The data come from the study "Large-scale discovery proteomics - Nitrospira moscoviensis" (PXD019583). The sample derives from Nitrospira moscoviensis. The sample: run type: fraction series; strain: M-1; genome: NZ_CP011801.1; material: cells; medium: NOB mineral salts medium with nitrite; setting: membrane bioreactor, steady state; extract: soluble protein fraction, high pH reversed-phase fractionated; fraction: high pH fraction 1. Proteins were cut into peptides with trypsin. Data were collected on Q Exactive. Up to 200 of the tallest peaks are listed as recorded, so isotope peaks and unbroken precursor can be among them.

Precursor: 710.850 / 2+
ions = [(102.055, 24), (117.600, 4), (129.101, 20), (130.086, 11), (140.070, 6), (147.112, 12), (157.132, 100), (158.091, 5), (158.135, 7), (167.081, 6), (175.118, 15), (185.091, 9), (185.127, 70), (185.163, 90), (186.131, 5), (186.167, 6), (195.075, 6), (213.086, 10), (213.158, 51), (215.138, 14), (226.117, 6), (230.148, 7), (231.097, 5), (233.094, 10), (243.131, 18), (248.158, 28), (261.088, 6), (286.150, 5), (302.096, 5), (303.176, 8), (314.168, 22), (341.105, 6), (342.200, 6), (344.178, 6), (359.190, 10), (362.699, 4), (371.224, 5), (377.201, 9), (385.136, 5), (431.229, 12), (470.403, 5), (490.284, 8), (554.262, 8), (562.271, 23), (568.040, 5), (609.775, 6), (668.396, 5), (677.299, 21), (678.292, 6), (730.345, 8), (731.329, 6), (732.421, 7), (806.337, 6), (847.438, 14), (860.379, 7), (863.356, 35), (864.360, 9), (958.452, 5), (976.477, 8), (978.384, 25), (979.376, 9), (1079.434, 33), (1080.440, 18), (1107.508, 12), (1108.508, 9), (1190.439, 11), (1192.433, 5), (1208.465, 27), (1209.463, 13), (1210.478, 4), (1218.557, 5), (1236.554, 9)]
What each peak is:
147.11 → y1
248.16 → y2
377.20 → y3
490.28 → y4
732.42 → y6
847.44 → y7
976.48 → y8
1107.51 → y9
554.26 → y9^2
1236.55 → y10
185.13 → b2
314.17 → b3
129.10 → y1-H2O
130.09 → y1-NH3
230.15 → y2-H2O
359.19 → y3-H2O
1218.56 → y10-H2O
609.78 → y10-H2O^2
157.13 → a2
344.18 → int(LET)
371.22 → int(KLE)
102.06 → imm. E
158.14 → a2+i
186.13 → b2+i
1108.51 → y9+i
Matches: {"ALEMEDNKLETK": "confident"}
Molecular formula: C59H101N15O23S
Theoretical neutral mass: 1419.6915 Da
Matched intensity: 41%
Organism: Nitrospira moscoviensis
Neutral mass: 1419.685 Da
Order not fixed by the main ion series: A1-L2, N7-K8
Probable co-eluting peptide: VLETDGEDMQQR [z=2] - y1 175.12, b2 213.16, y2 303.18, b3 342.20, y3 431.23, y4 562.27, y5 677.30, y6 806.34, y7 863.36, y8 978.38, y9 1079.43